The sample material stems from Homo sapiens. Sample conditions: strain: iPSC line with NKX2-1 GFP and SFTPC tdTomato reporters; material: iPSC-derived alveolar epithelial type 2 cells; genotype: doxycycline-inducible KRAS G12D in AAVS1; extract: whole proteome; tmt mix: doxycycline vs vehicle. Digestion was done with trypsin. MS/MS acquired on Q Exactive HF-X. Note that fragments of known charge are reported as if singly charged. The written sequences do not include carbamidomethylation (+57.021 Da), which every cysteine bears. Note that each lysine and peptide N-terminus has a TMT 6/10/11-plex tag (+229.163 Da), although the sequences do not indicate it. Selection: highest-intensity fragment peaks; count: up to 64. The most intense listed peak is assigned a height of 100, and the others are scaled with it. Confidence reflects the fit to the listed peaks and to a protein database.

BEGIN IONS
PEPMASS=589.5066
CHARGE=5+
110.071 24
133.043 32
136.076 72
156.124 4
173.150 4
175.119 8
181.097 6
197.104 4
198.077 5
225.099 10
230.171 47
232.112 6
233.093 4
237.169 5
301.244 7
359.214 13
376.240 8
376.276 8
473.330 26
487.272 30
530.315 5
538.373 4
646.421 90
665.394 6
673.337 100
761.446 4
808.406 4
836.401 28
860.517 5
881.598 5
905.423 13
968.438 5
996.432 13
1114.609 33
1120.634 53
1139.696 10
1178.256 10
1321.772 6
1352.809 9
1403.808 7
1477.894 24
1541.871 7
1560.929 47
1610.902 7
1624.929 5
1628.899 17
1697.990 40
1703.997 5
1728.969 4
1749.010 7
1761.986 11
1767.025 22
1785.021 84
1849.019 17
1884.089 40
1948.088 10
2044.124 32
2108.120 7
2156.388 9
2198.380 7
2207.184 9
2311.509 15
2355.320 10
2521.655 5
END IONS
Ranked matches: {"EQADYCVSHM[Oxidation]KPYVDGKGR": "99%"}
Modifications: oxidation on M10
Elemental formula: C119[13C]12H206N31[15N]3O38S2
Mass error: -0.7 ppm
Cleavages seen: 14 of 18
Source protein: Spectrin alpha chain, non-erythrocytic 1 (SPTAN1, Q13813)
Location: 2436-2454
Species: Homo sapiens
Order taken from the database: A3-D4, P12-Y13, G16-G18
Assignments: 110.071 H immonium; 133.043 C(cam) immonium; 136.076 Y immonium; 175.119 y1; 197.104 int(SH-CO); 225.099 int(SH); 230.171 intact tag; 359.214 b1; 487.272 b2; 530.315 a3; 646.421 y4; 673.337 b4; 761.446 y5; 808.406 a5; 836.401 b5; 860.517 y6; 968.438 a6; 996.432 b6; 1120.634 y8; 1477.894 y9; 1560.929 y10-CH4SO; 1624.929 y10; 1697.990 y11-CH4SO; 1761.986 y11; 1785.021 y12-CH4SO; 1849.019 y12; 1884.089 y13-CH4SO; 1948.088 y13; 2044.124 y14-CH4SO; 2108.120 y14; 2207.184 y15-CH4SO